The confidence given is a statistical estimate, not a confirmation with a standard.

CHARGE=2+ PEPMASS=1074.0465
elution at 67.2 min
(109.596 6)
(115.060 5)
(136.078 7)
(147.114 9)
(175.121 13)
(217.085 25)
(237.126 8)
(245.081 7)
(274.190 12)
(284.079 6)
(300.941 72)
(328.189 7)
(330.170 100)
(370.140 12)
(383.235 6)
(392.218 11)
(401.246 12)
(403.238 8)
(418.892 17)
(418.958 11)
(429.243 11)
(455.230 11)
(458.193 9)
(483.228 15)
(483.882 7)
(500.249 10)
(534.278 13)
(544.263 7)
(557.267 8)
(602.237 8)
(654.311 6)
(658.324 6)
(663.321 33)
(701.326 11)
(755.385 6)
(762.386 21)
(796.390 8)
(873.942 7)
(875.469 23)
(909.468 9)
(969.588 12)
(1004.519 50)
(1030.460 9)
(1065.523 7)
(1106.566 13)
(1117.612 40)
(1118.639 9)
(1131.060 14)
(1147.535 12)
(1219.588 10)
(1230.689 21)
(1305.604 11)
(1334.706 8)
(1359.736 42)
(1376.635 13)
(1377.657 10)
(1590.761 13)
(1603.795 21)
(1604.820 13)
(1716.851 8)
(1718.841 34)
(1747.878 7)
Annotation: 175.121 is y1+ +R, 274.190 is y2+ +V, 403.238 is y3+ +E, 534.278 is y4+ +M, 663.321 is y5+ +E, 762.386 is y6+ +V, 875.469 is y7+ +L, 1004.519 is y8+ +E, 1117.612 is y9+ +I, 1230.689 is y10+ +L, 1359.736 is y11+ +E, 1603.795 is y13+ +DE, 1718.841 is y14+ +D, 909.468 is y15++ +V, 217.085 is b2+ +TD, 330.170 is b3+ +L, 429.243 is b4+ +V, 544.263 is b5+ +D, 1030.460 is b9+, 401.246 is a4+, 1065.523 is parent-NH3++, 245.081 is internal-DE, 328.189 is internal-DLV
Likeliest peptide: TDLVDDEELIELVEMEVR (fairly confident, 90%)
PTMs: none; Elemental formula: C91H151N21O36S; Backbone bonds with an ion: 15 of 17; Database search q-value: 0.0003; Measured neutral mass: 2146.078 Da

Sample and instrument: The sample: material: bacterial cells; medium: meat simulation medium; time: exponential growth phase. Proteolysis: trypsin. Precursors were fragmented using HCD; instrument: Q Exactive HF-X.